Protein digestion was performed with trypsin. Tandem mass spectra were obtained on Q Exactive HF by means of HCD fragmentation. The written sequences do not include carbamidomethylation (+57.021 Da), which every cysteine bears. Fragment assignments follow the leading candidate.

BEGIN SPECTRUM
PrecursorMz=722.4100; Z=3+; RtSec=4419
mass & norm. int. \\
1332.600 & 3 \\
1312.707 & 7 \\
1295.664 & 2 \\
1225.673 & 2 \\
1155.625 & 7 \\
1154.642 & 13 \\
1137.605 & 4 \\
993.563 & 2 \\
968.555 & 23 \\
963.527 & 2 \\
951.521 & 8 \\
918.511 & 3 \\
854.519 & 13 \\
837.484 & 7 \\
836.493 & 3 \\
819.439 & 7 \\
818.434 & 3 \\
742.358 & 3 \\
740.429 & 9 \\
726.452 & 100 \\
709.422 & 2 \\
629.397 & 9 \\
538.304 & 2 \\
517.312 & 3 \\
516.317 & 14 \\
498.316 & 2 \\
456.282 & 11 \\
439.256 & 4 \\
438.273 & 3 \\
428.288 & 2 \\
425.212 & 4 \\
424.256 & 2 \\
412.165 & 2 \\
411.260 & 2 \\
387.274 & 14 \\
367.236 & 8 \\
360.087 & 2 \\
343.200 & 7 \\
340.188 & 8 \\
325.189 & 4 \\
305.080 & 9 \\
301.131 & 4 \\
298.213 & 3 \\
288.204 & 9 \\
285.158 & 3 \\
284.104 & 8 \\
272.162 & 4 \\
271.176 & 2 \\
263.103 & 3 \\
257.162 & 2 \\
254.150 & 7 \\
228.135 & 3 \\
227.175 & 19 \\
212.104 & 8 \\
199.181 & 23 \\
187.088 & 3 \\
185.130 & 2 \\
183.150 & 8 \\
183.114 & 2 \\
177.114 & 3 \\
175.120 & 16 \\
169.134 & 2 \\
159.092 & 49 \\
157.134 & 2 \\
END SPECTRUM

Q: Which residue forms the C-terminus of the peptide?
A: Arginine, written R.

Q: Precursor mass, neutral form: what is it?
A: First m/z − 1.00728, then × 3: 2164.208 Da.

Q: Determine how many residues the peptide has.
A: The peptide has 21 residues.

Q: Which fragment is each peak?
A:
ion	m/z
y(1) +R	175.120
y(2) +I	288.204
y(3) +V	387.274
y(4) +E	516.317
y(5) +I	629.397
y(6) +P	726.452
y(7) +Q	854.519
y(8) +N	968.555
y(9) +W	1154.642
y(10) +A	1225.673
y(11) +S	1312.707
b(2) +IL	227.175
b(3) +A	298.213
b(5) +SA	456.282
b(9)	740.429
y(2)-NH3	271.176
y(6)-NH3	709.422
y(7)-H2O	836.493
y(7)-NH3	837.484
y(8)-NH3	951.521
y(9)-NH3	1137.605
y(11)-NH3	1295.664
b(4)-H2O	367.236
b(5)-H2O	438.273
b(12)-H2O	993.563
a(2)	199.181
a(5)	428.288
int LA-CO	157.134
int LA	185.130
int LGG	228.135
int LAS-H2O	254.150
int LAS	272.162
int LGGG	285.158
int WN	301.131
int PIE	340.188
int LASA	343.200
int PIEV	439.256
immonium W	159.092

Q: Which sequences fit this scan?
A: ILASALGGGLSAWNQPIEVIR
Match confidence: near certain
Alternatives: none in contention

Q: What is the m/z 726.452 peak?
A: m/z 726.452 corresponds to y(6), i.e. the last 6 residues (PIEVIR), charge 1+.

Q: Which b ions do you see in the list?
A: b2, b3, b5 and b9.

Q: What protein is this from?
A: Mitochondrial DNA replication protein YHM2 (SMACR_02400, A0A8S8ZH28), residues 221 to 241.

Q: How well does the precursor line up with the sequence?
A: The calculated m/z comes out at 722.4074, for an error of +3.6 ppm.